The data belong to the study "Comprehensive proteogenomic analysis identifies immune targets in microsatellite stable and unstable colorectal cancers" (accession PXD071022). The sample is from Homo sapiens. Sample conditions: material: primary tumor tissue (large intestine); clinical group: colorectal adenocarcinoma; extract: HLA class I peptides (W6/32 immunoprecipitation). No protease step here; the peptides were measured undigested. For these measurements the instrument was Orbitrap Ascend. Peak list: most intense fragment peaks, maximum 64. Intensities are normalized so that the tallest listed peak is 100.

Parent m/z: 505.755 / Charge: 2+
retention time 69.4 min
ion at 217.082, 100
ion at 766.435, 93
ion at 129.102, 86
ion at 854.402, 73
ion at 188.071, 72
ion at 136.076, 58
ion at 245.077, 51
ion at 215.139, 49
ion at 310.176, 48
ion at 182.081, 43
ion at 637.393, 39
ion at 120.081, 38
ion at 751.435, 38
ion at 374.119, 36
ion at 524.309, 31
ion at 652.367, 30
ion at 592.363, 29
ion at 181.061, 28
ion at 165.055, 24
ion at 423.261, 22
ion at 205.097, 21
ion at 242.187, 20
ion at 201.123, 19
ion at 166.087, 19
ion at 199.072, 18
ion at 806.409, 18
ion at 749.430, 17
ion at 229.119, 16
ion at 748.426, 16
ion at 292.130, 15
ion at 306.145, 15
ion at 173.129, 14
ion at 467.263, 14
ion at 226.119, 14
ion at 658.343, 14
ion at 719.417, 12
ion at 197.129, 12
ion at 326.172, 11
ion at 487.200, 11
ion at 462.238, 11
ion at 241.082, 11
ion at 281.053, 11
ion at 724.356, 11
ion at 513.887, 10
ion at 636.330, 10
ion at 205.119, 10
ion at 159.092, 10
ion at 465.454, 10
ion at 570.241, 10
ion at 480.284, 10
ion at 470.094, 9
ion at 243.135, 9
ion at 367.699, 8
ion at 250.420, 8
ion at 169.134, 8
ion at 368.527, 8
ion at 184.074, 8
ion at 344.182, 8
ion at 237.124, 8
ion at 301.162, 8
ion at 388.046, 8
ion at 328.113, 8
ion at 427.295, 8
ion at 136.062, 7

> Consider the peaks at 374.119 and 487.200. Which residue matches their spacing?
Taking the difference yields 113.081, in agreement with leucine or isoleucine (L/I), residue mass 113.084.

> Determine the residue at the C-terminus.
Tyrosine (Y)

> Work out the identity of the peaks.
182.081 -> y1 +Y; 310.176 -> y2 +K; 423.261 -> y3 +L; 524.309 -> y4 +T; 637.393 -> y5 +L; 766.435 -> y6 +E; 245.077 -> b2 +DE; 374.119 -> b3 +E; 487.200 -> b4 +L; 748.426 -> y6-H2O; 570.241 -> b5-H2O; 217.082 -> a2; 326.172 -> internal ELT-H2O; 344.182 -> internal ELT; 136.076 -> imm. Y

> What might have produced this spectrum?
DEELTLKY (confident, 99%)

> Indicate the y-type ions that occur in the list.
y1, y2, y3, y4, y5 and y6.

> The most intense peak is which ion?
The ion a2 accounts for m/z 217.082: the first 2 residues (DE), charge 1+, minus CO.

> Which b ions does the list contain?
b2, b3 and b4.

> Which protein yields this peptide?
Presenilin-1 (PSEN1, P49768), residues 70 to 77.